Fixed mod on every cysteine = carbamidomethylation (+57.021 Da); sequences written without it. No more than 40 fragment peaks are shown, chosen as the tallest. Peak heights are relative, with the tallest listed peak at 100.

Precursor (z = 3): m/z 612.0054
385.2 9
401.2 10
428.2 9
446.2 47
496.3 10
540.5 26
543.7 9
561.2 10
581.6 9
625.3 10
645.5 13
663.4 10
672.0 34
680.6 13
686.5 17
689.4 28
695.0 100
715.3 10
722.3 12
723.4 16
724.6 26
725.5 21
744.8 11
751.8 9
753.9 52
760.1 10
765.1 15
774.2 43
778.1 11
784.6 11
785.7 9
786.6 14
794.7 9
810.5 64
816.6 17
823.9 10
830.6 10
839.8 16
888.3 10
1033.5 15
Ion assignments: 385.2 [b3] | 401.2 [b6^2+] | 428.2 [y4-H2O] | 446.2 [y4] | 561.2 [y5] | 645.5 [b5] | 695.0 [b11^2+] | 723.4 [b12^2+] | 765.1 [b13-H2O^2+] | 774.2 [b13^2+] | 830.6 [b14^2+ or y14-H2O^2+] | 839.8 [y14^2+] | 1033.5 [y9]
Shortlist: {"RVEFLRPS(+27.99)FIDGTIR": "highly likely"}
Formula: C83H132N24O23
Calculated monoisotopic mass: 1832.9897 Da
Bonds covered: 8 of 14
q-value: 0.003
Measured neutral mass: 1832.994 Da
Order not fixed by the main ion series: V2-E3, F4-L5, P7-I10, I14-R15

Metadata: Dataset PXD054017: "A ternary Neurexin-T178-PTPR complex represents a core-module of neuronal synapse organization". The study's record names Mus musculus and Rattus norvegicus. The sample: material: brain membrane fraction; treatment: affinity purification with anti-NRX1-3; method: Orbitrap Elite, CID top10. The peptides come from proteins digested with trypsin. Fragmentation method: CID. Fragment m/z values are accurate only to about 0.5.